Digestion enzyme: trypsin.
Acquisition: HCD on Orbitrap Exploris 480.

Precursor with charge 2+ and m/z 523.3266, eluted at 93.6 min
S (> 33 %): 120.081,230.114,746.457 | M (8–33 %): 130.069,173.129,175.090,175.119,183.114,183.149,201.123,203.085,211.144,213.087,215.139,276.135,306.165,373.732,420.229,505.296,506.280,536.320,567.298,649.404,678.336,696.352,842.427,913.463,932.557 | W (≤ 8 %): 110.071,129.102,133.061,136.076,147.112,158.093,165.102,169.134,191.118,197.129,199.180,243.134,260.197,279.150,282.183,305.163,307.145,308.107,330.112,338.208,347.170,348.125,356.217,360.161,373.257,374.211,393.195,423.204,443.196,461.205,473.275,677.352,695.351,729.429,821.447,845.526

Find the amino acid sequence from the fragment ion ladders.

Precursor m/z 523.3266 at 2+ works out to 1044.639 Da neutral mass.

y series, C-terminal end first, starting from the mass of water plus a proton (19.018):
y1 175.119: +156.101 = R
y3 373.257: +198.138 = tentatively V + V
y4 536.320: +163.063 = Y
y5 649.404: +113.084 = L/I
y6 746.457: +97.053 = P
y7 845.526: +99.069 = V
y8 932.557: +87.031 = S
Subtracting the last y ion from MH+: 113.09 = L/I

Partial sequence: LSVPLY<198.138>R. I and L are not distinguished.

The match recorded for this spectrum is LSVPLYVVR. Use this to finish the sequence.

VV accounts for the 198.138 gap (calc. 198.137).
Peptide mass: 1044.633 Da (calculated).

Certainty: 99%
Peak assignments: y1 at 175.119, y3 at 373.257, y4 at 536.320, y5 at 649.404, y6 at 746.457, y6(2+) at 373.732, y7 at 845.526, y8 at 932.557, b2 at 201.123, y1-17 at 158.093, y6-17 at 729.429, b2-18 at 183.114, b3-18 at 282.183, a2 at 173.129, int. PLY at 374.211, int. VPLY at 473.275, imm(Y) at 136.076